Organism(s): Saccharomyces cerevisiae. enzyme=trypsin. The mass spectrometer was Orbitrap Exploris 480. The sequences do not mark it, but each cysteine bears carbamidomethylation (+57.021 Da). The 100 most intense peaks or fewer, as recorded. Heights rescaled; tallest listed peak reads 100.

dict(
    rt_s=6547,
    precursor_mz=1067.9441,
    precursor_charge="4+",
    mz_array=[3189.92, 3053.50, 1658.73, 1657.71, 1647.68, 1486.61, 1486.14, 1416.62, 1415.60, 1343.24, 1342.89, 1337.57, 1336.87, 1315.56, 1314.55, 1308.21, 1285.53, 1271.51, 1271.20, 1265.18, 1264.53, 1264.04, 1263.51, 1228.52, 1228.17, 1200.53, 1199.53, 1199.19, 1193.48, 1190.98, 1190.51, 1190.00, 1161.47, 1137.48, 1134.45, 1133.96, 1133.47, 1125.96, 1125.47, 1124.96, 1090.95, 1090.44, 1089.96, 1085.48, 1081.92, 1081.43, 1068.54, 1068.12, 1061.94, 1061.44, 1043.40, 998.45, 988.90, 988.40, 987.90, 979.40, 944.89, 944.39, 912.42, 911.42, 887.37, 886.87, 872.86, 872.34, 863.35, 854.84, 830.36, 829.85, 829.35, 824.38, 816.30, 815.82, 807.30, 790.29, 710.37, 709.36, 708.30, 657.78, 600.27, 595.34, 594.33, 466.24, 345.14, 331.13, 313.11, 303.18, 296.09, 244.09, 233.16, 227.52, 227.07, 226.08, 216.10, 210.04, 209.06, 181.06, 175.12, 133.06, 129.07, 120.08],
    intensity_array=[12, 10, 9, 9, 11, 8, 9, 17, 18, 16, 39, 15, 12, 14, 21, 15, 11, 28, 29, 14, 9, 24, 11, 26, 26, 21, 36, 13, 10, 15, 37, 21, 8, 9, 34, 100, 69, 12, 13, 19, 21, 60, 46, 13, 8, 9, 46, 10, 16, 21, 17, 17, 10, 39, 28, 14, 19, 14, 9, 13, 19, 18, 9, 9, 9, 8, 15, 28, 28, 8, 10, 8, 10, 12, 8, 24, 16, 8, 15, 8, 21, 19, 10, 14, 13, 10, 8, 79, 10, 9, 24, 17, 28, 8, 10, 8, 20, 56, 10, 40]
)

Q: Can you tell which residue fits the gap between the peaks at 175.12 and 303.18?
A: Peak-to-peak difference 128.06; matches glutamine (Q), residue mass 128.06.

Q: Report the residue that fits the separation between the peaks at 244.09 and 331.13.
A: The observed gap, 87.04, agrees with the residue mass of serine (S), 87.03.

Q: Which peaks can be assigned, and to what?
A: {"175.12": "y1 +R", "303.18": "y2 +Q", "466.24": "y3 +Y", "594.33": "y4 +K", "709.36": "y5 +D", "824.38": "y6 +D", "911.42": "y7 +S", "998.45": "y8 +S", "1085.48": "y9 +S", "1199.53": "y10 +N", "600.27": "y10^2", "1314.55": "y11 +D", "657.78": "y11^2", "1415.60": "y12 +T", "708.30": "y12^2", "1657.71": "y15 +GNA", "829.35": "y15^2", "886.87": "y16^2 +D", "944.39": "y17^2 +D", "987.90": "y18^2 +S", "1061.44": "y19^2 +F", "1089.96": "y20^2 +G", "1133.47": "y21^2 +S", "1190.00": "y22^2 +I", "244.09": "b2 +DQ", "331.13": "b3 +S", "790.29": "b7", "815.82": "b15^2", "872.34": "b16^2 +I", "979.40": "y18-NH3^2", "1081.43": "y20-NH3^2", "1124.96": "y21-NH3^2", "226.08": "b2-H2O", "227.07": "b2-NH3", "313.11": "b3-H2O", "807.30": "b15-NH3^2", "863.35": "b16-H2O^2", "216.10": "a2", "345.14": "internal-SQE", "120.08": "imm F", "595.34": "y4 13C", "829.85": "y15^2 13C", "887.37": "y16^2 13C", "912.42": "y7 13C", "944.89": "y17^2 13C", "988.40": "y18^2 13C", "1061.94": "y19^2 13C", "1133.96": "y21^2 13C", "1134.45": "y21^2 13C2", "1200.53": "y10 13C", "1315.56": "y11 13C", "1416.62": "y12 13C"}

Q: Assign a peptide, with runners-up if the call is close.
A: {"DQSQESDASVDHESDIFISGFSDDGNATDNSSSDDKYQR": "99%"}